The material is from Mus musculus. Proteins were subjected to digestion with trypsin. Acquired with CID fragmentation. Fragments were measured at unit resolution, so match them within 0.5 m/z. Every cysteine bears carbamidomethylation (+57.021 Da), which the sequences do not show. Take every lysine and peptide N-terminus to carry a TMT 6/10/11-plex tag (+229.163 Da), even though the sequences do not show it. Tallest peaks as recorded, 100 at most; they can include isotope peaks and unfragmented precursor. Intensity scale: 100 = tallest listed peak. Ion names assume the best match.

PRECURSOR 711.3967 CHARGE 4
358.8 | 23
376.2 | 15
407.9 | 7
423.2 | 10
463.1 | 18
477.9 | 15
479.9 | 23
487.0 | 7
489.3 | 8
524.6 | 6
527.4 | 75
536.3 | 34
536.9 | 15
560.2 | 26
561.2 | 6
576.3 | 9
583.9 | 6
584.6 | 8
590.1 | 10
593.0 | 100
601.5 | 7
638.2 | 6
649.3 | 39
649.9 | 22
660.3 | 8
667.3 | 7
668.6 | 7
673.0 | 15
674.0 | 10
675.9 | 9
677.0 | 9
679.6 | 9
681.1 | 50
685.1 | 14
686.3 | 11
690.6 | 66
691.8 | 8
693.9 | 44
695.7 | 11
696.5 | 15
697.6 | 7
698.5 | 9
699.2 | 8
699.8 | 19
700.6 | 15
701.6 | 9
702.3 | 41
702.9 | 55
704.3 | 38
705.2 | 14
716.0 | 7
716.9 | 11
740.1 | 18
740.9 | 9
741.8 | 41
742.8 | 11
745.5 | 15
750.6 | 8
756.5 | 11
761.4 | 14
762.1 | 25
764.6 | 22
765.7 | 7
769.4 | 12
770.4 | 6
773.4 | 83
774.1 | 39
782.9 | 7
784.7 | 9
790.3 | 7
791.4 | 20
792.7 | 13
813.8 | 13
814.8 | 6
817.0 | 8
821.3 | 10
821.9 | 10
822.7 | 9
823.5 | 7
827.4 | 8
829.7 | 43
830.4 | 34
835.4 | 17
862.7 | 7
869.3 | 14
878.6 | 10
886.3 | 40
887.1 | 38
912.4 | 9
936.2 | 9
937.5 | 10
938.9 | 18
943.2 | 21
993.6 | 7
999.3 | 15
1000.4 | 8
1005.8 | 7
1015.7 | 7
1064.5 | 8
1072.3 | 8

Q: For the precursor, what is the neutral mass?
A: (m/z − 1.00728) × 4 = 2841.558 Da.

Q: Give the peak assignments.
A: 376.2 = y1, 463.1 = y2, 560.2 = y3, 561.2 = y3+i, 649.3 = b10²⁺, 681.1 = y9²⁺, 741.8 = b12²⁺, 773.4 = y11²⁺, 821.9 = b13²⁺, 830.4 = y12²⁺, 886.3 = b14²⁺ or y13²⁺, 936.2 = y14²⁺, 943.2 = b15²⁺

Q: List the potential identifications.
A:
1) NGQWVGTVLLNACEIIERPSK (very high, 99%)